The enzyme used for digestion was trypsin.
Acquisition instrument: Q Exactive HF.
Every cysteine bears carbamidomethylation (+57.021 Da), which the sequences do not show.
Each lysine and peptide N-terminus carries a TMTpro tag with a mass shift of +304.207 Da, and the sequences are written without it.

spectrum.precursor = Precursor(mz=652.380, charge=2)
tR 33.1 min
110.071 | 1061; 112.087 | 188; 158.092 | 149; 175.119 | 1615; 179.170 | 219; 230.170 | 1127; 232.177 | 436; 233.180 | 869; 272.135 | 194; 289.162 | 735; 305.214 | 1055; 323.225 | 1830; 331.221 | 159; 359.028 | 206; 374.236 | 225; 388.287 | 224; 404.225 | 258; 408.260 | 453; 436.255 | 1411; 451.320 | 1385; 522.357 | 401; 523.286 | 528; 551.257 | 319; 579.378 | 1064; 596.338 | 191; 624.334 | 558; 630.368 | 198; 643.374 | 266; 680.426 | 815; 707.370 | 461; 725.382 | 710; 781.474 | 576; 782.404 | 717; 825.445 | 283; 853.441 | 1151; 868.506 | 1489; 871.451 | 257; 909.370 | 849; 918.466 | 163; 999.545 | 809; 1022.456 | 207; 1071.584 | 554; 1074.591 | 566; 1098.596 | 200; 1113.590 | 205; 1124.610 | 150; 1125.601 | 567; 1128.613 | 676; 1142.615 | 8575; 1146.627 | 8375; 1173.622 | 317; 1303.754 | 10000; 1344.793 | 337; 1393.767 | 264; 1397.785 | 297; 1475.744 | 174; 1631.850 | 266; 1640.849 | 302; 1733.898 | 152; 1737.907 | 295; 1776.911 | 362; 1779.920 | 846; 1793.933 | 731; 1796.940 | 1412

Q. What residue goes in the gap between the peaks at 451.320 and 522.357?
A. The residue matching the gap of 71.037 is alanine (A), residue mass 71.037.

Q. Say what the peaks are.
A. 451.320 is y1 +K, 522.357 is y2 +A, 579.378 is y3 +G, 680.426 is y4 +T, 781.474 is y5 +T, 868.506 is y6 +S, 436.255 is b1 +M, 523.286 is b2 +S, 624.334 is b3 +T, 725.382 is b4 +T, 782.404 is b5 +G, 853.441 is b6 +A, 707.370 is b4-H2O, 408.260 is a1, 596.338 is a3, 825.445 is a6, 643.374 is precursor-H2O(2+), 1303.754 is precursor, 305.214 is tag ion

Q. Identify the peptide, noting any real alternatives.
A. MSTTGAK 0.99

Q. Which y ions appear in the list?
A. y1, y2, y3, y4, y5 and y6.

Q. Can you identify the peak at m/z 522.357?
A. m/z 522.357 corresponds to y2, i.e. the last 2 residues (AK), charge 1+.

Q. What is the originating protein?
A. Calpastatin (Cast, P27321), residues 60 to 66.